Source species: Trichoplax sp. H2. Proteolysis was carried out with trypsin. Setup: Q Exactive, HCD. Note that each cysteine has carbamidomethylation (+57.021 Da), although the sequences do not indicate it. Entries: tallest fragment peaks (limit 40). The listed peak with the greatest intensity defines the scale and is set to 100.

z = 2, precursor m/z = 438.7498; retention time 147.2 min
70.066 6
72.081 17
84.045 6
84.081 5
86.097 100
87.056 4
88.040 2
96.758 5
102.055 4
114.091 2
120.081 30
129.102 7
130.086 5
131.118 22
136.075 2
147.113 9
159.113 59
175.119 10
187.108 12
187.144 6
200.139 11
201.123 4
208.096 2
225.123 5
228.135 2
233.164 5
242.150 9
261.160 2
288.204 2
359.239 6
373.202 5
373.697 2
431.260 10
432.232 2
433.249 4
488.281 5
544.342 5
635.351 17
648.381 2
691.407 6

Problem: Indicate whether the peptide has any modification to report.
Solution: No, there is none to report.

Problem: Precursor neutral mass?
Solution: That works out to 875.485 Da: (m/z − 1.00728) × 2.

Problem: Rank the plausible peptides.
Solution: LQFEALR, 0.98

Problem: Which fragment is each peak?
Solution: 84.045 = immonium E-H2O, 86.097 = immonium L/I, 102.055 = immonium E, 120.081 = immonium F, 175.119 = y(1), 225.123 = b(2)-NH3, 242.150 = b(2), 288.204 = y(2), 359.239 = y(3), 373.202 = y(6)-H2O²⁺, 373.697 = y(6)-NH3²⁺, 488.281 = y(4), 635.351 = y(5)

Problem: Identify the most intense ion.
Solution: Ion: immonium L/I. m/z: 86.097. Corresponds to the immonium ion of leucine or isoleucine.

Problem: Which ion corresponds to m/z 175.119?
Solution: The signal at m/z 175.119 is annotated y(1): the last residue (R), charge 1+.

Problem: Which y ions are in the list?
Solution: y1, y2, y3, y4 and y5.

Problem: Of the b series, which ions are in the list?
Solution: b2.